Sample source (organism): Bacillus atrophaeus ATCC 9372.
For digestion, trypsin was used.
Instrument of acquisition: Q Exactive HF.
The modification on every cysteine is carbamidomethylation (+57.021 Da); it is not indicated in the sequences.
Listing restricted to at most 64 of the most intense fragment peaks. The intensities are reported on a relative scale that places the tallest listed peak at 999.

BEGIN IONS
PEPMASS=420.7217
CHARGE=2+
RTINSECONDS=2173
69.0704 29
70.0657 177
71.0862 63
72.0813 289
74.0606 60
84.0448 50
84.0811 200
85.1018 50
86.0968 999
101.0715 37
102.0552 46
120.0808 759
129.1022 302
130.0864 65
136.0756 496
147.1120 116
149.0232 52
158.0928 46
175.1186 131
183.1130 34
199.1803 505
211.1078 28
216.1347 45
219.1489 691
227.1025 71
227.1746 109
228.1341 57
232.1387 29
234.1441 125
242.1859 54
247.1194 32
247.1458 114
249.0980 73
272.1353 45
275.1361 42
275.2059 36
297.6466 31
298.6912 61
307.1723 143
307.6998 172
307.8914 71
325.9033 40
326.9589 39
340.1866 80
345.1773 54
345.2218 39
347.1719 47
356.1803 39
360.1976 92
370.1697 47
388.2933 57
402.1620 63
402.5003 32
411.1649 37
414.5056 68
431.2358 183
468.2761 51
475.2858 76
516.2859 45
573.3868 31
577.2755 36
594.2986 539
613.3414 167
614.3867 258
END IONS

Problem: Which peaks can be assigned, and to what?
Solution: y1 175.12 | y3 360.20 | y4 431.24 | y5 594.30 | b2 247.15 | y1-NH3 158.09 | y2-NH3 272.14 | y5-NH3 577.28 | a2 219.15 | imm V 72.08 | imm F 120.08 | imm Y 136.08

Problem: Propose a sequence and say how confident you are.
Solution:
  FVYAANR [95%]

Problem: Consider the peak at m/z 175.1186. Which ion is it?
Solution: The peak at m/z 175.1186 is assigned to y1, which represents the last residue (R), charge 1+.

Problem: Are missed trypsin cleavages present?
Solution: No, none.

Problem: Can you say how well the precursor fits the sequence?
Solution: Against the calculated m/z of 420.7218, the error is -0.2 ppm.